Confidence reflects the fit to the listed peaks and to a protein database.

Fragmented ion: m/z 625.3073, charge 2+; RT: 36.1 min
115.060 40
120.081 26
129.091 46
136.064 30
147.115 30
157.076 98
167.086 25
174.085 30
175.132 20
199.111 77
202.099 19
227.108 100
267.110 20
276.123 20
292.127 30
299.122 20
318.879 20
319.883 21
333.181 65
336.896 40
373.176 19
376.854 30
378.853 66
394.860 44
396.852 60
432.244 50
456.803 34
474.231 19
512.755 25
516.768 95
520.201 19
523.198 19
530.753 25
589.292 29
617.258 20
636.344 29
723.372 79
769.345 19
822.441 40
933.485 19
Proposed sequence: NSPEVSGFVGEK
Reliability: 0.99
Could also be: -
Calculated monoisotopic mass: 1248.5986 Da; Precursor error: +1.1 ppm; Share of listed intensity explained: 26%; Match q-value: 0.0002; Taxon: Corynebacterium glutamicum
Labelled peaks:
- 120.08: immonium F
- 147.12: y1
- 174.09: a2
- 333.18: y3
- 373.18: EVSG internal
- 432.24: y4
- 636.34: y6
- 723.37: y7
- 822.44: y8
- 933.49: y9-H2O

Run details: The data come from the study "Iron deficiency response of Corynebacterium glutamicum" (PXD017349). The sample under study is from Corynebacterium glutamicum ATCC 13032. The sample: strain: ATCC 13032; genotype: wild type; material: cells; medium: glucose minimal medium; time: late exponential phase; treatment: regular iron; dose: 36 µM iron. Protein digestion was performed with trypsin. MS/MS acquired on TripleTOF 6600.